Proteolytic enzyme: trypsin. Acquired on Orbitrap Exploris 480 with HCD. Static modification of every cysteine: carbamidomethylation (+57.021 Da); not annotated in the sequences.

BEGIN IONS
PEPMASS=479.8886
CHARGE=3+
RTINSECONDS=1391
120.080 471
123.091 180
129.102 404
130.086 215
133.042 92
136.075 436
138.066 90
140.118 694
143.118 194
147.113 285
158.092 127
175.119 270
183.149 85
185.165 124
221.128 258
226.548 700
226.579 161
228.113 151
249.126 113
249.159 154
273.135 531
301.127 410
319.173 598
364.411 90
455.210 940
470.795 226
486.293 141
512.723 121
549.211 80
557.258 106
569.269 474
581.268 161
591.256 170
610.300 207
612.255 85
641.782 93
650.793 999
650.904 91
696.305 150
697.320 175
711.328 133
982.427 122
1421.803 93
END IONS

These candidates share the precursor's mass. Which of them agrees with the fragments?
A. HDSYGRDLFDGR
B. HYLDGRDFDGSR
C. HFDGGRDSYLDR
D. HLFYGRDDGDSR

Best fit: B
Tally of matched b and y ions: 2 for A, 9 for B, 2 for C and 2 for D.

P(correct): 0.99
Fragment annotation: 175.12 [y1] | 319.17 [y3] | 581.27 [y5] | 696.31 [y6] | 455.21 [y8++] | 512.72 [y9++] | 569.27 [y10++] | 650.79 [y11++] | 301.13 [b2] | 158.09 [y1-NH3] | 641.78 [y11-H2O++] | 273.14 [a2] | 120.08 [imm. F] | 136.08 [imm. Y]